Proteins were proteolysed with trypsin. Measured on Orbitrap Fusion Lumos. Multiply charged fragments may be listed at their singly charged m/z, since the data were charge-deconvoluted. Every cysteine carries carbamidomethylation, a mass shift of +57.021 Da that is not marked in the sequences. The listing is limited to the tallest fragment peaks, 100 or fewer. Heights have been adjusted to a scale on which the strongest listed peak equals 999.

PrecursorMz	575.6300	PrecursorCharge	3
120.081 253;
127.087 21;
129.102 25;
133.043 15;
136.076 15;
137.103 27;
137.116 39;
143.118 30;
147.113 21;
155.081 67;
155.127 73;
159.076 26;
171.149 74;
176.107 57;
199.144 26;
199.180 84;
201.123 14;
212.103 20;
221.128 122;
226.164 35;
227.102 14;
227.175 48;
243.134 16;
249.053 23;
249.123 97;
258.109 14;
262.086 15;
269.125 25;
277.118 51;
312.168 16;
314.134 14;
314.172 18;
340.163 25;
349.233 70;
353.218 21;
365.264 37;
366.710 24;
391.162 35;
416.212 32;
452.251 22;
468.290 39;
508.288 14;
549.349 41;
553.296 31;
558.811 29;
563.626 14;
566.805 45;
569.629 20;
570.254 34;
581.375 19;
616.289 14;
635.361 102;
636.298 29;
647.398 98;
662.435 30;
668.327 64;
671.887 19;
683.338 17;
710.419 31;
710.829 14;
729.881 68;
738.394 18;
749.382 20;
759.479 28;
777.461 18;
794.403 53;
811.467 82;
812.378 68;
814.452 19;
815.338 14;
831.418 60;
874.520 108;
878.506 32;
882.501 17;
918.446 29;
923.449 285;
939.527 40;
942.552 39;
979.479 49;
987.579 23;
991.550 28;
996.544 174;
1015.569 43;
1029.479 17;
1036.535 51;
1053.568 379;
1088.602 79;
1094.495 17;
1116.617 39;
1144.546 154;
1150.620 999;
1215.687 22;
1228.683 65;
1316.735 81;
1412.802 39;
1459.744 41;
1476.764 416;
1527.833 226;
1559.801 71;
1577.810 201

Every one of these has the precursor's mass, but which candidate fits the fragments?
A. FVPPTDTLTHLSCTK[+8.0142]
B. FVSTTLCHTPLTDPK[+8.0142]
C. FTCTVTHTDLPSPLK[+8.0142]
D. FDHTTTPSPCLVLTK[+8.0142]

Option C. Matching b and y ions: 3 for A, 3 for B, 15 for C and 2 for D.

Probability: 0.99
Peaks accounted for: 120.08 is F immonium | 133.04 is C(cam) immonium | 137.12 is y1-H2O | 155.13 is y1 | 221.13 is a2 | 249.12 is b2 | 340.16 is int THT | 365.26 is y3 | 508.29 is y9^2 | 549.35 is y5 | 558.81 is y10^2 | 569.63 is prec-H2O^3 | 662.44 is y6 | 729.88 is y13-H2O^2 | 777.46 is y7 | 878.51 is y8 | 1015.57 is y9 | 1116.62 is y10 | 1215.69 is y11 | 1316.74 is y12 | 1459.74 is y13-NH3 | 1476.76 is y13 | 1559.80 is y14-H2O | 1577.81 is y14